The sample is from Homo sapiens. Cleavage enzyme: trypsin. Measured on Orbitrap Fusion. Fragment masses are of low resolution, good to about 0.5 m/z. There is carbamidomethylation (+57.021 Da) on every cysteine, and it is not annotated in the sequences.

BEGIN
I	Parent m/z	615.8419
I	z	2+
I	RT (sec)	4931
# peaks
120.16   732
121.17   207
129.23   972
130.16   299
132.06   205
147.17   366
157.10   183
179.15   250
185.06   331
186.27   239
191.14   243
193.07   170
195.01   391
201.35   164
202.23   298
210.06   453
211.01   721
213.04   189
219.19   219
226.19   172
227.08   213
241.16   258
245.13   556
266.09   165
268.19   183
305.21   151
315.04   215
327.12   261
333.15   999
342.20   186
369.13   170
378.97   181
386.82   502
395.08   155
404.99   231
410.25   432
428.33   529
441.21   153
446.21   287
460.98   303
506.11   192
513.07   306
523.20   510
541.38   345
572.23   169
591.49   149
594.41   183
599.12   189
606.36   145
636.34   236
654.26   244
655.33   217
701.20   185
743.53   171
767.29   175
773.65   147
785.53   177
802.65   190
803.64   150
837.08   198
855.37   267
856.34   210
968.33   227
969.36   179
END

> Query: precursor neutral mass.
1229.669 Da, i.e. (m/z − 1.00728) × 2.

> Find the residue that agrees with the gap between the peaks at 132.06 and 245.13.
The difference is 113.07, which corresponds to leucine or isoleucine (L/I), residue mass 113.08.

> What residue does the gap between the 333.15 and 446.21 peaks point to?
The interval measures 113.06 and matches leucine or isoleucine (L/I), residue mass 113.08.

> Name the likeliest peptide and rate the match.
NSMIPSAATLII, probability 99%

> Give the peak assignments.
132.06: y1, 245.13: y2, 785.53: y8, 202.23: b2, 333.15: b3, 446.21: b4, 701.20: b7, 185.06: b2-NH3, 315.04: b3-H2O, 428.33: b4-H2O, 855.37: b9-H2O, 305.21: a3

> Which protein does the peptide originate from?
Calsyntenin-3 (CLSTN3, Q9BQT9), residues 841 to 852.

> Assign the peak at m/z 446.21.
Peak at m/z 446.21, assigned b4: the first 4 residues (NSMI), charge 1+.